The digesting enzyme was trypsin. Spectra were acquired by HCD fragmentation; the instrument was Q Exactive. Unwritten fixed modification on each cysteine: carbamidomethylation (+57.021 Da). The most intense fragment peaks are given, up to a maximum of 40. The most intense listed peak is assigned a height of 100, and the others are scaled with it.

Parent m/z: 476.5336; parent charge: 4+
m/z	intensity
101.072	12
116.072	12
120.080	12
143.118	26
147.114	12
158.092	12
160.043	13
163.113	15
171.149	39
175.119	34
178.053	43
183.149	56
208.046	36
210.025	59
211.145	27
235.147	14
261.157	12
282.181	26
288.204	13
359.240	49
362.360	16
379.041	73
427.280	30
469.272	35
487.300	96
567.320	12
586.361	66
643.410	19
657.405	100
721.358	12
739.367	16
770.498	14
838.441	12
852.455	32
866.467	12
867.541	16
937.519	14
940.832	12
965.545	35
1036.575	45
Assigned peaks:
immonium Q 101.072
y(1)-NH3+ 158.092
a(2)+ 171.149
y(1)+ 175.119
int. PI-CO 183.149
int. PI 211.145
int. LAP 282.181
y(2)+ 288.204
y(3)+ 359.240
y(4)+ 487.300
b(11)++ 567.320
y(5)+ 586.361
y(6)+ 657.405
b(7)-H2O+ 721.358
b(7)+ 739.367
y(7)+ 770.498
b(8)+ 852.455
y(8)+ 867.541
b(9)+ 965.545
b(10)+ 1036.575
Rank 1: VVSQHSTILAPIAVQAIR, 0.99
Modified residues: none | Molecular formula: C85H147N25O24 | Error: +0.1 ppm | Bond coverage: 11 of 17 | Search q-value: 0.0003 | Order not shown by the fragments: V1-T7